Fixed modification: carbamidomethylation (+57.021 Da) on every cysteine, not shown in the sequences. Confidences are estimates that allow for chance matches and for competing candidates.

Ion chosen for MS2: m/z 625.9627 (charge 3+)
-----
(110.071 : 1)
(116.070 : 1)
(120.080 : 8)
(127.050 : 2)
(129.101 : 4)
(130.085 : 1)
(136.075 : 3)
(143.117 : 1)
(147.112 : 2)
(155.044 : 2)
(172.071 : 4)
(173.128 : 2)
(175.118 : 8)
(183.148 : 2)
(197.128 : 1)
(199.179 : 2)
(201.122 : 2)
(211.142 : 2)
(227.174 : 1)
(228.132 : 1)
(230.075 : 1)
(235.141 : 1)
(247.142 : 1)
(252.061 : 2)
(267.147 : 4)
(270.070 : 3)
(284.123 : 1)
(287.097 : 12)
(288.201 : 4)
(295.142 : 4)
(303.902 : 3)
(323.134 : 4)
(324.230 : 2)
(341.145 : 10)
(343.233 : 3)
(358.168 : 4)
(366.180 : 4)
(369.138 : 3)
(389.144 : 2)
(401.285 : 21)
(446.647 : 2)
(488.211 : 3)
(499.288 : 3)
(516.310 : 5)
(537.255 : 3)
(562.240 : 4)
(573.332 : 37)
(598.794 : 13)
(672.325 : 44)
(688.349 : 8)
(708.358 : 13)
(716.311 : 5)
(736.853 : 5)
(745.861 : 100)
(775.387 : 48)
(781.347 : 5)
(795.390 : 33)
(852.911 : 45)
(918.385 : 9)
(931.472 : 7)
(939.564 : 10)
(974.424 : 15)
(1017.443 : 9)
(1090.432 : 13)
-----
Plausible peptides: unidentified

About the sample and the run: Source organism: Polytomella sp. SAG 198.80. Recorded for this sample: strain: SAG 198.80; material: cells; medium: HAP medium with acetate (1 gC/L); time: exponential growth phase. Protease used: trypsin. Instrument of acquisition: Q Exactive HF.